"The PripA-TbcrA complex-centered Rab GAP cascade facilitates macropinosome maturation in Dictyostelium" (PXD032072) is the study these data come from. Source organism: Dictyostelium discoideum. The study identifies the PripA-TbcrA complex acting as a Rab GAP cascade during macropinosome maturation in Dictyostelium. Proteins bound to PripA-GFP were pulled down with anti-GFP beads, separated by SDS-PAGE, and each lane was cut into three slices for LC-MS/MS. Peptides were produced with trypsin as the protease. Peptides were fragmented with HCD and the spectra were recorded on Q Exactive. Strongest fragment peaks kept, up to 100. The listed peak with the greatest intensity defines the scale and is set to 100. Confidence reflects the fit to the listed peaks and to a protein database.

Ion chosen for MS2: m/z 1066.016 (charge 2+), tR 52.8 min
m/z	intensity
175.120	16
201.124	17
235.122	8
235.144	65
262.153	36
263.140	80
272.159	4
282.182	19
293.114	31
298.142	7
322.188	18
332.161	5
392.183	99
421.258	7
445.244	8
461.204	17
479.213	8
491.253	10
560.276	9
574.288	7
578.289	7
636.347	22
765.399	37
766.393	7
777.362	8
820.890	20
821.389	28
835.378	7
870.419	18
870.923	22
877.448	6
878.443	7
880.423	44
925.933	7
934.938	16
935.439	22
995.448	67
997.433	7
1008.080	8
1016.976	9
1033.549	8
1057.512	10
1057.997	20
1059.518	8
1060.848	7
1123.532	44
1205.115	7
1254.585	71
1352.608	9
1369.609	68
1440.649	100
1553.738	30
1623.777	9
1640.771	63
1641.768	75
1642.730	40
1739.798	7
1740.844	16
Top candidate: VYEVSLADMKDDESQVFR
Probability correct: 0.99
Mods: none | Backbone bonds with an ion: 15 of 17 | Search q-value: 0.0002 | Organism: Dictyostelium discoideum | Observed mass: 2130.017 Da | Order not shown by the fragments: V1-Y2, S14-Q15
Fragment annotation: 175.120 is y1, 322.188 is y2, 421.258 is y3, 636.347 is y5, 765.399 is y6, 880.423 is y7, 995.448 is y8, 1123.532 is y9, 1254.585 is y10, 1369.609 is y11, 1440.649 is y12, 1553.738 is y13, 777.362 is y13^2, 1640.771 is y14, 820.890 is y14^2, 870.419 is y15^2, 934.938 is y16^2, 263.140 is b2, 392.183 is b3, 491.253 is b4, 578.289 is b5, 925.933 is y16-H2O^2, 560.276 is b5-H2O, 235.144 is a2, 1057.512 is precursor-NH3^2, 201.124 is SL internal, 272.159 is SLA internal, 293.114 is YE internal, 479.213 is YEVS internal, 821.389 is y14^2 iso1, 870.923 is y15^2 iso1, 935.439 is y16^2 iso1, 1641.768 is y14 iso1